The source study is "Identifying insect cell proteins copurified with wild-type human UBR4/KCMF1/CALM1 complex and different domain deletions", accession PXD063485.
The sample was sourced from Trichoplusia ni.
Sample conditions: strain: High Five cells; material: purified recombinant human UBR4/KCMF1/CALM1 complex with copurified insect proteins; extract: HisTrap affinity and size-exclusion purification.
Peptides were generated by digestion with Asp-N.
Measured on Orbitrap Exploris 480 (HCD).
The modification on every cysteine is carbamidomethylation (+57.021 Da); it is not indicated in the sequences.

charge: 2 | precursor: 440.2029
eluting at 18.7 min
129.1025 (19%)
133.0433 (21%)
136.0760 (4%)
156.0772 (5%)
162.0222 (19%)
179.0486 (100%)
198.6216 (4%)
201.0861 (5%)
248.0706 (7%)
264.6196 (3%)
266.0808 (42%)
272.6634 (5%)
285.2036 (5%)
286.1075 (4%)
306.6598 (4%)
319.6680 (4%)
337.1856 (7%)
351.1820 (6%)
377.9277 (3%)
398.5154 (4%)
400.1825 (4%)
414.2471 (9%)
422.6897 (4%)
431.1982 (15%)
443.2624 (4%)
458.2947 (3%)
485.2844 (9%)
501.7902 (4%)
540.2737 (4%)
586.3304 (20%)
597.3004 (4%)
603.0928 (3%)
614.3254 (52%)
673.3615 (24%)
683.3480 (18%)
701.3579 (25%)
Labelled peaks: y1 +C 179.0486 | y2 +S 266.0808 | b2 +RK 285.2036 | b3 +E 414.2471 | b4 +A 485.2844 | b5 +E 614.3254 | b6 +S 701.3579 | b6²⁺ 351.1820 | y2-H2O 248.0706 | b5-NH3 597.3004 | b6-H2O 683.3480 | a5 586.3304 | a6 673.3615 | precursor-H2O²⁺ 431.1982 | EA internal 201.0861 | imm. C(cam) 133.0433
Possible identities:
1. RKEAESC (prob. 99%)
PTMs: only the fixed ones
Chemical formula: C33H58N12O14S
Calculated mass: 878.3916 Da
Intensity explained: 77%
Cleavages seen: 5 of 6
Measured neutral mass: 878.391 Da
Specificity: one end was not made by the enzyme
Order not shown by the fragments: R1-K2